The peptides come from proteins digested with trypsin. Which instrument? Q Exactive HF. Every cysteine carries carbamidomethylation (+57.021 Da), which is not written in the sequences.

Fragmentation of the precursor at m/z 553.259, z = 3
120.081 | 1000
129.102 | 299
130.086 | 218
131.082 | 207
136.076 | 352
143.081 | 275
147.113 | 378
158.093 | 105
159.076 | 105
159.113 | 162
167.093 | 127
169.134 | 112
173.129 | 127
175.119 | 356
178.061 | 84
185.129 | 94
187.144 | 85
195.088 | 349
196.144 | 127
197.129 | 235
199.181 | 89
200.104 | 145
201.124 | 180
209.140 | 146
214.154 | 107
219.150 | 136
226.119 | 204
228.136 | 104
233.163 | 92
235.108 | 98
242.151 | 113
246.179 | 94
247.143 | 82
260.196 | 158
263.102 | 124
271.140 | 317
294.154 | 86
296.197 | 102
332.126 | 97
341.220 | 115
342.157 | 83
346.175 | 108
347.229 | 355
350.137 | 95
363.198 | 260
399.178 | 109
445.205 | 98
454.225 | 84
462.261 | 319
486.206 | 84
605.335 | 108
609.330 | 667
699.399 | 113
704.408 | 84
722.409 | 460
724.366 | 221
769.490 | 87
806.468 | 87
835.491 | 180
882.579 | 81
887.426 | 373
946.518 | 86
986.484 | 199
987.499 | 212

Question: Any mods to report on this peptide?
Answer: No, nothing to report.

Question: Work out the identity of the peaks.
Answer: y1 +R at 175.119, y3 +ST at 363.198, y4 +V at 462.261, y5 +F at 609.330, y6 +D at 724.366, y7 +Y at 887.426, y8 +V at 986.484, b2 +AS at 159.076, y1-NH3 at 158.093, y3-NH3 at 346.175, a2 at 131.082, int GHV at 294.154, int FGH at 342.157, int GFGH at 399.178, Imm-F at 120.081, Imm-Y at 136.076

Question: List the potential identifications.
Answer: ASDGFGHVYDFVSTR
How sure: 99%

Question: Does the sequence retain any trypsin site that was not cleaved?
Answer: None.